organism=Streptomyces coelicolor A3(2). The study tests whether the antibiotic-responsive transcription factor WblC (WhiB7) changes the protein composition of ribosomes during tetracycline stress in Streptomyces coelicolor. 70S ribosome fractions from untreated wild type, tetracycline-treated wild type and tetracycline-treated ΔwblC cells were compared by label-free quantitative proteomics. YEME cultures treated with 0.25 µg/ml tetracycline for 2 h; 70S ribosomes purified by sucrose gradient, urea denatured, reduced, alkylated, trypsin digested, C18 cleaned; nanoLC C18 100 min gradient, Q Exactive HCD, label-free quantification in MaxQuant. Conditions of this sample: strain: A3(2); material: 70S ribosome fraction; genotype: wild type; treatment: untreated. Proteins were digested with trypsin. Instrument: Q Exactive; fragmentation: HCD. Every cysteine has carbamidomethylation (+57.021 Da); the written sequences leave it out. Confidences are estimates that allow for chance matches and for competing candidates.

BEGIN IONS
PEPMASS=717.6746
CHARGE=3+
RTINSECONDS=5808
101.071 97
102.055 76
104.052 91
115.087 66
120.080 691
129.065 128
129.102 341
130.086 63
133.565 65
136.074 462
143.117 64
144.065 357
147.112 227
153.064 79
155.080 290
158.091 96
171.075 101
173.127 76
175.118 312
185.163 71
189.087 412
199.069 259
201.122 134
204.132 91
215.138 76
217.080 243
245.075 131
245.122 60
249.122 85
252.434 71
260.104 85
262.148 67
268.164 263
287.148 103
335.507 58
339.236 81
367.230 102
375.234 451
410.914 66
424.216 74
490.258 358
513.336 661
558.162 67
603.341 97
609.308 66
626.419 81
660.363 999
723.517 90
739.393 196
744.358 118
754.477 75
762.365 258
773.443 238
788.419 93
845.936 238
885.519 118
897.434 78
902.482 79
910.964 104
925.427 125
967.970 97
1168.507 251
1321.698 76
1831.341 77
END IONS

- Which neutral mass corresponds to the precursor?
  Take the m/z, subtract 1.00728, multiply what remains by 3, and you get 2150.002 Da.

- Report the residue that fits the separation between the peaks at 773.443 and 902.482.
  A residue mass of 129.043, that of glutamate (E), matches the observed gap of 129.039.

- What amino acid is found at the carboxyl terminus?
  It is arginine (R).

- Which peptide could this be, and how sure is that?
    DTDEDVFRAAEELGIDLSR | near certain, 99%

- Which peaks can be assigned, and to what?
  102.06 (immonium E); 120.08 (immonium F); 158.09 (y1-NH3); 173.13 (int LS-CO); 175.12 (y1); 189.09 (a2); 199.07 (b2-H2O); 201.12 (int LS); 217.08 (b2); 245.08 (int DE); 245.12 (y2-NH3); 262.15 (y2); 375.23 (y3); 490.26 (y4); 558.16 (b5-H2O); 603.34 (y5); 660.36 (y6); 773.44 (y7); 788.42 (y14++); 845.94 (y15++); 902.48 (y8); 967.97 (y17++)

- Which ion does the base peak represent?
  The signal at m/z 660.363 is annotated y6: the last 6 residues (GIDLSR), charge 1+.

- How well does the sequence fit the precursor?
  Error -5.0 ppm vs. calculated m/z 717.6782.